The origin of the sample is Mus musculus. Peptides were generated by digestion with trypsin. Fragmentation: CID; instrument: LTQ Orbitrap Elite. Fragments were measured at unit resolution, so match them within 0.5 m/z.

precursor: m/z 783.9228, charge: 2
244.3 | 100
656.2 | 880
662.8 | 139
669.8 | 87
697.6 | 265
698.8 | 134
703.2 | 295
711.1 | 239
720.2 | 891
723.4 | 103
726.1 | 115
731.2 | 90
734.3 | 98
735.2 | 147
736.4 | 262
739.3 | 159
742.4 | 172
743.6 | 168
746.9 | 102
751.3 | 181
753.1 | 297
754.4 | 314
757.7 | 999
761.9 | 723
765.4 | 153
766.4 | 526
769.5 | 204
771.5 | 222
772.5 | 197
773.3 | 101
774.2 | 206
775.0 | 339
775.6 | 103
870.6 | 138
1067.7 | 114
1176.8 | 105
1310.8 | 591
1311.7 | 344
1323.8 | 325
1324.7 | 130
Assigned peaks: y2 +PK (244.3); y6 (697.6); y11 (1310.8); y11²⁺ (656.2); y12²⁺ +K (720.2); b7 (870.6); b11 (1323.8); b6-H2O (723.4); b10-H2O (1176.8); b12²⁺ or y12-H2O²⁺ (711.1); y9-NH3 or a9 (1067.7); p-H2O²⁺ (775.0); y6+i (698.8); y11+i (1311.7); b11+i (1324.7)
Rank 1: KKPEEEEPKVEPK
How sure: 0.90
Mods: none
Calculated monoisotopic mass: 1565.8301 Da
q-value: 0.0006
Protein's organism: Mus musculus
Neutral mass: 1565.831 Da
Order taken from the database: P3-E7, P8-E11, P12-K13